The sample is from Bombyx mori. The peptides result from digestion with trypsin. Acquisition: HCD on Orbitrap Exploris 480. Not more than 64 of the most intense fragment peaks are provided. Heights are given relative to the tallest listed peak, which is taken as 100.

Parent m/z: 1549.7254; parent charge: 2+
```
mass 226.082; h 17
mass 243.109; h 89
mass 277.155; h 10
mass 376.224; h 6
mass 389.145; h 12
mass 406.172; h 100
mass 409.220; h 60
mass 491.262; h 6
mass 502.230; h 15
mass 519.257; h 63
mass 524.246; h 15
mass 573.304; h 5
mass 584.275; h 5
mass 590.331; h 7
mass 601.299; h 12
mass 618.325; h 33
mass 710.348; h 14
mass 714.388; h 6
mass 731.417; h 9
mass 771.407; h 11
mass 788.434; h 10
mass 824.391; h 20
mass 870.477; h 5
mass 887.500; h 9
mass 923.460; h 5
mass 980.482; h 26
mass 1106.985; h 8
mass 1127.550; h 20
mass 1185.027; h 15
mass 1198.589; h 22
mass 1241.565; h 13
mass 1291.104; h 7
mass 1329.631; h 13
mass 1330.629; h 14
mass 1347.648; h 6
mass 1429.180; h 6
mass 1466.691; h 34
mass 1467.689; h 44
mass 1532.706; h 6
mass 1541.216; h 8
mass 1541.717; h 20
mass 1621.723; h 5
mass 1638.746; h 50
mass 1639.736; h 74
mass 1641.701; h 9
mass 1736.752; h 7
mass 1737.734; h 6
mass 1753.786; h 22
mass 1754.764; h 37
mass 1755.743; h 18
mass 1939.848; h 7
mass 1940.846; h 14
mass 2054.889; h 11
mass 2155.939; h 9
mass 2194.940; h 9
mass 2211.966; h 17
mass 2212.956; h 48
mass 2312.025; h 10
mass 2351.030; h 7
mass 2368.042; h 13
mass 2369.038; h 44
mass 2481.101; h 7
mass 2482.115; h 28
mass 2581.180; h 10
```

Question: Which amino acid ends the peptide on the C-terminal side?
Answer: Arginine, R.

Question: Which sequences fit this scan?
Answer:
  NQYLVLGVGTNWN[+0.9840]GDHMAFGVNSVDSFR - confident, 98%

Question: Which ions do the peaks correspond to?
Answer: 226.08 (b2-NH3); 243.11 (b2); 277.16 (int YL); 376.22 (int YLV); 389.15 (b3-NH3); 406.17 (b3); 409.22 (y3); 491.26 (a4); 502.23 (b4-NH3); 519.26 (b4); 524.25 (y4); 590.33 (a5); 601.30 (b5-NH3); 618.33 (b5); 710.35 (y6); 714.39 (b6-NH3); 731.42 (b6); 771.41 (b7-NH3); 788.43 (b7); 824.39 (y7); 870.48 (b8-NH3); 887.50 (b8); 923.46 (y8); 980.48 (y9); 1127.55 (y10); 1198.59 (y11); 1329.63 (y12); 1330.63 (y12 iso1); 1466.69 (y13); 1467.69 (y13 iso1); 1541.22 (prec-NH3^2); 1541.72 (prec-NH3^2 iso1); 1621.72 (y15-NH3); 1638.75 (y15); 1639.74 (y15 iso1); 1939.85 (y17); 1940.85 (y17 iso1); 2194.94 (y20-NH3); 2211.97 (y20); 2351.03 (y22-NH3); 2368.04 (y22)

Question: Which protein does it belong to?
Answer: Low molecular mass lipoprotein 3 (LP3, Q00802), residues 167 to 194; number of other genes with the same peptide: 4.

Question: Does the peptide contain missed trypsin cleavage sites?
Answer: It has none.

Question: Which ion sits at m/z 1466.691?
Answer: m/z 1466.691: y13, the last 13 residues (HMAFGVNSVDSFR), charge 1+.

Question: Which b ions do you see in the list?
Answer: b2, b3, b4, b5, b6, b7 and b8.